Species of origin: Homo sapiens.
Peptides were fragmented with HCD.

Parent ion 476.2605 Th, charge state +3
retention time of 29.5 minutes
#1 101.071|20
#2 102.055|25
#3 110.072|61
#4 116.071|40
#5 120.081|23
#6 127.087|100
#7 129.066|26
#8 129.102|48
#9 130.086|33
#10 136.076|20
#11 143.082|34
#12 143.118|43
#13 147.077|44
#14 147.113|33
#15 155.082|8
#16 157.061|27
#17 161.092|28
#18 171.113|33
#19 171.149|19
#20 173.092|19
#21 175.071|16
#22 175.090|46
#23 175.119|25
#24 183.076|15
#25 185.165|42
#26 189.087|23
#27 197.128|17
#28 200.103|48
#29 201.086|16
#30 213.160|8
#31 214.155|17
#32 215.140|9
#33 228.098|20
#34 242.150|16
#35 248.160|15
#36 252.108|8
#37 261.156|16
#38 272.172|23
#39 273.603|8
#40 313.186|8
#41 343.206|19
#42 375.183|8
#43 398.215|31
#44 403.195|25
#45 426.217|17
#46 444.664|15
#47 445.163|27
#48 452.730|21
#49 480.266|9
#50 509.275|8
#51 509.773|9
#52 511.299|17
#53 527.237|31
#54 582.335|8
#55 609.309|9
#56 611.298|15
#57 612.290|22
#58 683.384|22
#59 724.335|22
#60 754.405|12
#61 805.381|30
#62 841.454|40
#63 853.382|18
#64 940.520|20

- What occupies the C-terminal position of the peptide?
  K, lysine.

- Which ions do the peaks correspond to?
  y1 = 147.113, y2 = 261.156, y3 = 398.215, y4 = 511.299, y5 = 582.335, y6 = 683.384, y8 = 841.454, y9 = 940.520, b2 = 175.071, y1-H2O = 129.102, y1-NH3 = 130.086, b2-H2O = 157.061, b3-H2O = 228.098, a2 = 147.077, AQI internal = 313.186, Q immonium = 101.071, H immonium = 110.072

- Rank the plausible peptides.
  * SSAQIVSATAIHNK - almost certain

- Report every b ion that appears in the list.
  b2.

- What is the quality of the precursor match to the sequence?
  The deviation from the calculated m/z of 476.2598 is +1.5 ppm.